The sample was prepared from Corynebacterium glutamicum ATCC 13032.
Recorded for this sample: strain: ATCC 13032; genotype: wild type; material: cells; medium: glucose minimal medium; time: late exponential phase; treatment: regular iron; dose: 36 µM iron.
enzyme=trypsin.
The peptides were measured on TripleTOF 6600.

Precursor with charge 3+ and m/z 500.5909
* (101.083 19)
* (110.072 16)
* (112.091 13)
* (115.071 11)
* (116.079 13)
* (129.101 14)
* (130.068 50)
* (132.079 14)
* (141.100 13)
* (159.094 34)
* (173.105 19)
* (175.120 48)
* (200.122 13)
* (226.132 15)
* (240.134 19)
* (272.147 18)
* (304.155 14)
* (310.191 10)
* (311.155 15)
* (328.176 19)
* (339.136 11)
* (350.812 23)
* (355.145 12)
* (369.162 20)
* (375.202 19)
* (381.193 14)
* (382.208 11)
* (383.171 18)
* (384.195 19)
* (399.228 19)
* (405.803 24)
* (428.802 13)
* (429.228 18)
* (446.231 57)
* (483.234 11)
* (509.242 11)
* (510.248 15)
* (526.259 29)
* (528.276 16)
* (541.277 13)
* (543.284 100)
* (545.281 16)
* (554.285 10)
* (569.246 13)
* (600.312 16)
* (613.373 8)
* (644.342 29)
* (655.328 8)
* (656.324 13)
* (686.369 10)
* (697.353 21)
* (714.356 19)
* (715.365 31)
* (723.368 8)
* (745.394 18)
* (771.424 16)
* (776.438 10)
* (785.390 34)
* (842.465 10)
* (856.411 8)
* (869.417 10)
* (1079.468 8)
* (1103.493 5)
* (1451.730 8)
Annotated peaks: 175.120 y1; 375.202 y3; 446.231 y4; 543.284 y5; 272.147 y5^2; 644.342 y6; 715.365 y7; 399.228 b4; 200.122 b4^2; 528.276 b5; 714.356 b6; 785.390 b7; 526.259 y5-NH3; 697.353 y7-H2O; 310.191 b3-H2O; 382.208 b4-NH3; 384.195 b7-H2O^2; 554.285 b11-H2O^2; 240.134 internal-PAA; 159.094 immonium W
Potential peptides:
1) KAQAEWAATPAAER (near certain, 99%)
Modifications: none; Molecular formula: C65H102N20O21; Calculated monoisotopic mass: 1498.7528 Da; Error: -1.3 ppm; Matched intensity: 47%; Bond coverage: 9 of 13; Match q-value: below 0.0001; From protein: Vanillin dehydrogenase (vdh, Q8NMB0); Species: Corynebacterium glutamicum; Observed mass: 1498.751 Da; Order taken from the database: K1-A4, A12-E13